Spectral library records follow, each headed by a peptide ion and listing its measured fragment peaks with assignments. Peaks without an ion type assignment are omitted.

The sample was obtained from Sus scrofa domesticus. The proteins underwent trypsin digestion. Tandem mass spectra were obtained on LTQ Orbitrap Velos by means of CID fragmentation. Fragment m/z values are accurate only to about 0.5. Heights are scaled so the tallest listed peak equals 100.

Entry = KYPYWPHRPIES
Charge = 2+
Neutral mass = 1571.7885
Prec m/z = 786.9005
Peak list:
(292.31 4) b2
(369.71 4) y6^2
(445.35 4) y4
(511.38 13) y8^2
(535.30 2) b4-NH3
(592.95 3) y9^2
(601.34 11) y5
(602.30 3) y5 isotope
(641.32 24) y10^2
(710.39 6) a5
(722.75 22) y11^2
(734.47 9) b11^2
(738.38 23) b5 or y6
(835.46 100) y7
(836.44 41) y7 isotope
(972.50 4) b7
(973.38 3) b7 isotope
(1021.60 22) y8
(1022.62 11) y8 isotope
(1128.63 7) b8
(1129.59 2) b8 isotope
(1184.68 4) y9
(1185.72 3) y9 isotope
(1281.67 37) y10
(1282.64 30) y10 isotope
Match confidence: 99%

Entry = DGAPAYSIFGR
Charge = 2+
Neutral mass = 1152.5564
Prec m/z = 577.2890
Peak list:
(216.19 3) a3
(244.23 6) b3
(379.40 7) y3
(412.37 4) b5
(455.93 100) y8^2
(547.46 8) a6
(724.63 2) y6-H2O
(742.58 14) y6
(757.52 6) b8-H2O
(910.67 23) y8
(911.58 5) y8 isotope
(1020.72 2) y10-H2O
Match confidence: 90%

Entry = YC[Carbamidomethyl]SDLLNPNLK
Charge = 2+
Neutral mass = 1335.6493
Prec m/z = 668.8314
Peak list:
(260.14 5) y2
(296.25 8) a2
(324.22 33) b2
(411.18 4) b3
(454.24 6) y4-NH3
(471.26 100) y4
(472.27 24) y4 isotope
(498.29 12) a4 or y9-H2O^2
(526.15 12) b4
(527.22 4) b4 isotope
(568.32 8) y5-NH3
(585.32 83) y5
(586.32 22) y5 isotope
(587.63 13) y10^2
(611.25 10) a5
(621.13 18) b5-H2O
(639.18 14) b5
(640.24 4) b5 isotope
(698.46 46) y6
(699.55 16) y6 isotope
(724.43 11) a6
(734.47 4) b6-H2O
(752.36 23) b6
(753.34 12) b6 isotope
(811.59 18) y7
(812.65 4) y7 isotope
(849.50 21) b7-NH3
(866.46 25) b7
(867.42 7) b7 isotope
(926.64 11) y8
(1013.55 95) y9
(1014.62 52) y9 isotope
Match confidence: 99%